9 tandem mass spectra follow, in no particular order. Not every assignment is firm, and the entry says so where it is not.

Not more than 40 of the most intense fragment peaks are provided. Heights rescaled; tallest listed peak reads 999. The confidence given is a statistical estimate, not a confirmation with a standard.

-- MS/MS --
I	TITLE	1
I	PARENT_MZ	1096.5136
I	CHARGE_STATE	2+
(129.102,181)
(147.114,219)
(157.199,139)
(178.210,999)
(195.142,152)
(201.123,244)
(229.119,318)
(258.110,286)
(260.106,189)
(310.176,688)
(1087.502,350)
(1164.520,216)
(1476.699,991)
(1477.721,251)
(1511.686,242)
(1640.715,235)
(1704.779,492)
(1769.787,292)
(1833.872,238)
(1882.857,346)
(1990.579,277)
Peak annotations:
129.102,y1-18
147.114,y1
201.123,a2
229.119,b2
258.110,QE internal
260.106,MQ internal
310.176,y2
1087.502,parent-18^2
1164.520,y9
1476.699,y12
1511.686,b13
1640.715,b14
1769.787,b15
1882.857,b16
Interpretation: EVMQEVAQLAQFDEELYK with a sodium ion in place of a proton (+21.982 Da) (unlocalised) [90%]
Neutral mass: 2191.013 Da

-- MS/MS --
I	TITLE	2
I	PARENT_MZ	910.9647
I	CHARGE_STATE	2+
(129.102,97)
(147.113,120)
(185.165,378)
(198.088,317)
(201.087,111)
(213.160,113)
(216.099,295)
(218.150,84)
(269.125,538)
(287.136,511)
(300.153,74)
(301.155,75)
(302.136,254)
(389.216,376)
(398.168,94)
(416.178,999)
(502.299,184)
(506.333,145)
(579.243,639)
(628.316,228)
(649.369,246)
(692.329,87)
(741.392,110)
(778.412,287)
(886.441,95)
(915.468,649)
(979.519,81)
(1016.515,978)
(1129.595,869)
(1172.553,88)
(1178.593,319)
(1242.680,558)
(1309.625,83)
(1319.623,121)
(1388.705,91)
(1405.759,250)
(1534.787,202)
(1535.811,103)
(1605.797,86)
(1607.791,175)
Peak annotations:
129.102,y1-18
147.113,y1
198.088,b2-18
201.087,AE internal
216.099,b2
218.150,y2
269.125,b3-18
287.136,b3
302.136,TAE internal
389.216,y4
398.168,b4-18
416.178,b4
502.299,y5
579.243,b5
649.369,y6
692.329,b6
778.412,y7
915.468,y8
1016.515,y9
1129.595,y10
1172.553,b10
1242.680,y11
1319.623,b11
1388.705,y12-17
1405.759,y12
1534.787,y13
Interpretation: [Carbamyl]-ATAEYLLTHEFIGNAK [85%]
PTMs: carbamylation on the N-terminus; Theoretical neutral mass: 1819.9105 Da; Precursor mass error: +2.4 ppm; Cleavages seen: 13 of 15; Neutral mass: 1819.915 Da

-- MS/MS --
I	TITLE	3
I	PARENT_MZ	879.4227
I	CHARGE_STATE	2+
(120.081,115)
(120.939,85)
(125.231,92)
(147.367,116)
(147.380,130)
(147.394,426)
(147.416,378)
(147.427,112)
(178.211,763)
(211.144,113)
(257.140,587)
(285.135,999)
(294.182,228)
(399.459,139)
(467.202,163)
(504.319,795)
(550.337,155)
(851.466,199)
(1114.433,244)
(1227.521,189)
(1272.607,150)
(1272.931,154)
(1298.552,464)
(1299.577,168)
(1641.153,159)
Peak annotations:
120.081,imm F
211.144,PL internal
257.140,a2
285.135,b2
294.182,y2
504.319,y4
1272.607,y11
Interpretation: HFTVM[Oxidation]NYTDGAPLFK via the M+1 peak [80%]
Neutral mass: 1756.831 Da (M+1 peak)

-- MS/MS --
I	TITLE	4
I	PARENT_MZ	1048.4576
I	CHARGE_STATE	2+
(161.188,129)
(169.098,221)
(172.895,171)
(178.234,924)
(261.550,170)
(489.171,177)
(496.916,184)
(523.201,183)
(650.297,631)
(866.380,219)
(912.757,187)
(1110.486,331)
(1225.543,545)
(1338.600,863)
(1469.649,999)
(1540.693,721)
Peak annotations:
169.098,b2
650.297,y5
866.380,y7
1110.486,y9
1225.543,y10
1338.600,y11
1469.649,y12
1540.693,y13
Interpretation: PAGSNEAMLDMITDMQSER [90%]
PTMs: none; Theoretical neutral mass: 2094.9020 Da; Precursor mass error: -0.7 ppm; Cleavages seen: 8 of 18; Neutral mass: 2094.901 Da

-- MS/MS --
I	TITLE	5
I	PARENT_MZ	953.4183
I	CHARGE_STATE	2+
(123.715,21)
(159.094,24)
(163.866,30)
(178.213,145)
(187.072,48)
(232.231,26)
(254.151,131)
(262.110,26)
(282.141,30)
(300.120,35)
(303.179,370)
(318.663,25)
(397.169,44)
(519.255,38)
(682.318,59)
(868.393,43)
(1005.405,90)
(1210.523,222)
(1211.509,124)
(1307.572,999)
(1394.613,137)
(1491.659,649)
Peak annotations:
159.094,imm W
187.072,b2
300.120,DPS internal
303.179,y2
397.169,b4-18
519.255,y4
682.318,y5
1210.523,y8
1307.572,y9
1394.613,y10
1491.659,y11
Interpretation: EGIDPSPYYW[Oxidation]YTDQR [20%]; EGIDPSP[Oxidation]YYWYTDQR [10%]
Neutral mass: 1904.822 Da

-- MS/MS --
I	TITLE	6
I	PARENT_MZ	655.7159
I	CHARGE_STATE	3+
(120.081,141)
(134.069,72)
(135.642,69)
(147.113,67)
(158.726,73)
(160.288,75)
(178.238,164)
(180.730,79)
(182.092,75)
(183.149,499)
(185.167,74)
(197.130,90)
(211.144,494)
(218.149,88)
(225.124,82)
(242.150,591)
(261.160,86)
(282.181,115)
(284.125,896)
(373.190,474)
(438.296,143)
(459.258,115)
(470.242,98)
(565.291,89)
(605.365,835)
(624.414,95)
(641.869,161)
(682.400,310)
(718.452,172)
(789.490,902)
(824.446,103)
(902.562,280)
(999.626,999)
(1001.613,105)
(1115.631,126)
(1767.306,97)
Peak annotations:
120.081,imm F
147.113,y1
183.149,PI-28 internal
197.130,VP internal
211.144,PI internal
225.124,b2-17
242.150,b2
282.181,IPA internal
284.125,PAD internal
373.190,b3
459.258,LPFT internal
605.365,y5
641.869,y12^2
682.400,b6
718.452,y6
789.490,y7
902.562,y8
999.626,y9
Interpretation: LQMVPIPADPLALPFTLK via the M+1 peak [99%]
PTMs: none; Theoretical neutral mass: 1963.1216 Da; Cleavages seen: 9 of 17; Neutral mass: 1964.126 Da (M+1 peak)

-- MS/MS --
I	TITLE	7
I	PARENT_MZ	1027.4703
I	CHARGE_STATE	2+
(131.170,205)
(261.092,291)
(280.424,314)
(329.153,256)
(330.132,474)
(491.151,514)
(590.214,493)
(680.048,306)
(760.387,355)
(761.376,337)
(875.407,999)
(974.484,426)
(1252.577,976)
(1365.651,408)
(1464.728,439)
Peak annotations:
261.092,b2
330.132,DDV internal
491.151,b4
590.214,b5
760.387,y6
875.407,y7
974.484,y8
1252.577,y10
1365.651,y11
1464.728,y12
Interpretation: MEDDVVIDYVN[Deamidated]NQLEEK [65%]; MEDDVVIDYVNN[Deamidated]QLEEK [30%]
Neutral mass: 2052.926 Da

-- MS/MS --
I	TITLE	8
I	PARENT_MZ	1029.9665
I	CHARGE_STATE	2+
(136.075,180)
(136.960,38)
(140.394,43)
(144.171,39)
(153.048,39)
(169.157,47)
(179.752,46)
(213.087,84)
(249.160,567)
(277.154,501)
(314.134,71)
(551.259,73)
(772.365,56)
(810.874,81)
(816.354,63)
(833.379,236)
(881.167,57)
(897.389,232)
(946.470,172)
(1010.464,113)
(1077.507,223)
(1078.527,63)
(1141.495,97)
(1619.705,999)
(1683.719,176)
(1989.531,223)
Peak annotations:
136.075,imm Y
213.087,PD internal
249.160,a2
277.154,b2
314.134,PDT internal
551.259,y4
897.389,y6
946.470,y7-64
1010.464,y7
1077.507,y8-64
1141.495,y8
1619.705,y13-64
1683.719,y13
Interpretation: YLVPDTNDMIW[Dioxidation]QTQM[Oxidation]R [40%]
Neutral mass: 2057.918 Da

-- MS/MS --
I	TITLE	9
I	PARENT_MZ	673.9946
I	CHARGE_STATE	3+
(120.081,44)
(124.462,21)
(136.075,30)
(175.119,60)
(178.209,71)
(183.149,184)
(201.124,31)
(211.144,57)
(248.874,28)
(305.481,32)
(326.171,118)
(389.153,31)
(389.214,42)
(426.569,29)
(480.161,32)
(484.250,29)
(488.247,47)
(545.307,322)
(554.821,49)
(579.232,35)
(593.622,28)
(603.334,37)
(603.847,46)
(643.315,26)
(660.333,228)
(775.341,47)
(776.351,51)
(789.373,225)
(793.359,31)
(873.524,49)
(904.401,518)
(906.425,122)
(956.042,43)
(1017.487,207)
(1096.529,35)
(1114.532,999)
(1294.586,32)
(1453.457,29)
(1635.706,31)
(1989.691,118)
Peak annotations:
120.081,imm F
175.119,y1
183.149,LP-28 internal
201.124,VT internal
211.144,LP internal
326.171,PLD internal
389.153,b3
389.214,y3
545.307,y5
643.315,y6-17
660.333,y6
775.341,b7-18
789.373,y7
793.359,b7
904.401,y8
906.425,b8
1017.487,y9
1096.529,y10-18
1114.532,y10
Interpretation: LC[Carbamidomethyl]DFGVTLPLDEN[Deamidated]GVVDR [99%]
PTMs: carbamidomethylation on C2 and deamidation on N13; Theoretical neutral mass: 2018.9619 Da; Precursor mass error: +0.0 ppm; Cleavages seen: 10 of 17; Neutral mass: 2018.962 Da

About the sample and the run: The study covers Spodoptera frugiperda and Trichoplusia ni. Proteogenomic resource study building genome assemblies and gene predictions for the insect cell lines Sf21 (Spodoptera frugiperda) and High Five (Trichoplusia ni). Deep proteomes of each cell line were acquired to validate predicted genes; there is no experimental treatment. Cell pellets lysed by sonication in RapiGest, reduced/alkylated, TCA precipitated, LysC/trypsin digested, HLB desalted, offline high-pH RP fractionation into 10 pooled fractions; nanoLC-MS/MS DDA HCD on Orbitrap Fusion Lumos. Digestion protease: trypsin. Peaks come from MaxQuant's processed lists, in which most multiply charged fragments are given as 1+.